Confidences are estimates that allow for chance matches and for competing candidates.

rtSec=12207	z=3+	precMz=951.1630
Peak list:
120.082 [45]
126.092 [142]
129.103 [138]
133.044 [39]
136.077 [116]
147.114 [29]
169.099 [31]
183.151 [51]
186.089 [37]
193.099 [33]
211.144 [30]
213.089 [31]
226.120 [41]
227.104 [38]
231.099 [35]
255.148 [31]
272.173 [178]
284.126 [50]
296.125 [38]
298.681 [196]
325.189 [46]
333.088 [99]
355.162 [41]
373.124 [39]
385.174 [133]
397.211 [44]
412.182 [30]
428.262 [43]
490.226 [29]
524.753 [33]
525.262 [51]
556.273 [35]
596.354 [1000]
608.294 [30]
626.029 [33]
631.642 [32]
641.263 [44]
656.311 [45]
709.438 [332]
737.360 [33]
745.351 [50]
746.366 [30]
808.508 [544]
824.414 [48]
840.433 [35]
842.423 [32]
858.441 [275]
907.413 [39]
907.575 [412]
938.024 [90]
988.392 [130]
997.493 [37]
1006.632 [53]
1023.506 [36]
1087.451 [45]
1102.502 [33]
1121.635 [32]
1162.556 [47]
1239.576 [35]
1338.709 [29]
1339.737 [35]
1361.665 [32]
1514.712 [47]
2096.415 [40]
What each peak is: 272.173 [y2 +PR]; 428.262 [y4 +GV]; 596.354 [y6 +PA]; 298.681 [y6^2+]; 709.438 [y7 +I]; 808.508 [y8 +V]; 907.575 [y9 +V]; 1006.632 [y10 +V]; 1338.709 [y13 +GC(cam)D]; 745.351 [b7]; 858.441 [b8 +L]; 255.148 [y2-NH3]; 840.433 [b8-H2O]; 193.099 [a2]; 169.099 [int(PA)]; 183.151 [int(LP-CO)]; 211.144 [int(LP)]; 213.089 [int(PD)]; 226.120 [int(PAG)]; 227.104 [int(PE)]; 284.126 [int(GPE)]; 325.189 [int(PAGV)]; 333.088 [int(GC(cam)D)]; 355.162 [int(PEQ)]; 397.211 [int(LGPE)]; 412.182 [int(GPEQ)]; 656.311 [int(PDC(cam)LK(ac))]; 126.092 [immonium K(ac)-NH3]; 133.044 [immonium C(cam)]; 136.077 [immonium Y]
Peptide candidates:
#1 GYLGPEQLPDC(cam)LK(ac)GC(cam)DVVVIPAGVPR (fair, 80%)
#2 (ac)-GYLGPEQLPDC(cam)LKGC(cam)DVVVIPAGVPR (speculative, 5%)
The doubt is over which residue is modified.
From protein: Malate dehydrogenase, mitochondrial (MDH2, P40926); Neutral mass: 2850.467 Da

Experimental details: Species of origin: Homo sapiens. The sample: method: Q Exactive, LC-MS/MS. Enzymatic digestion was performed using trypsin. Fragmentation | HCD.